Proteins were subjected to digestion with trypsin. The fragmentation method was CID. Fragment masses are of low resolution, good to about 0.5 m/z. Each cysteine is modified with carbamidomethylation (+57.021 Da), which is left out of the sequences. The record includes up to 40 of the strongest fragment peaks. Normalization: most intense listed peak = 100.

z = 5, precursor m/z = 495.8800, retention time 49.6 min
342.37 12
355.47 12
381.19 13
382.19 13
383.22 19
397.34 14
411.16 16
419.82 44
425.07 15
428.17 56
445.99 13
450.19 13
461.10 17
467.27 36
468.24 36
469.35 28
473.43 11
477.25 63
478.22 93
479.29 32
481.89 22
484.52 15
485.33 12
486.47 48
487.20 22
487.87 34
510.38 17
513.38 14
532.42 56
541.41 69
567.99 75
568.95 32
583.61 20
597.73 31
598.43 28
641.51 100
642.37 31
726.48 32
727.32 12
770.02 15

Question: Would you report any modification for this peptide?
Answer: No reportable modification.

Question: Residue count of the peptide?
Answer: Number of residues: 21.

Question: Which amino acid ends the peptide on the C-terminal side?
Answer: R, that is, arginine.

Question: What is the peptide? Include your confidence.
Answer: {"RFHGLVQVSGLFDQLQHLKPR": "almost certain, 99%"}

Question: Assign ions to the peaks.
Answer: 641.51 (y10^2+), 567.99 (y9^2+), 541.41 (b10^2+), 428.17 (y10^3+), 486.47 (b13^3+), 419.82 (b7^2+), 726.48 (y12^2+), 597.73 (b11^2+), 383.22 (y3-17), 510.38 (y8^2+), 770.02 (y13^2+), 513.38 (y4)

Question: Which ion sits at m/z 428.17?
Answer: The peak at m/z 428.17 is y10^3+: the last 10 residues (FDQLQHLKPR), charge 3+.

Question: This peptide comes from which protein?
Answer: Histone deacetylase domain-containing protein (CHLRE_02g116950v5, A8I2K8), residues 46 to 66.

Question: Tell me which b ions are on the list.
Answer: b7, b10, b11 and b13.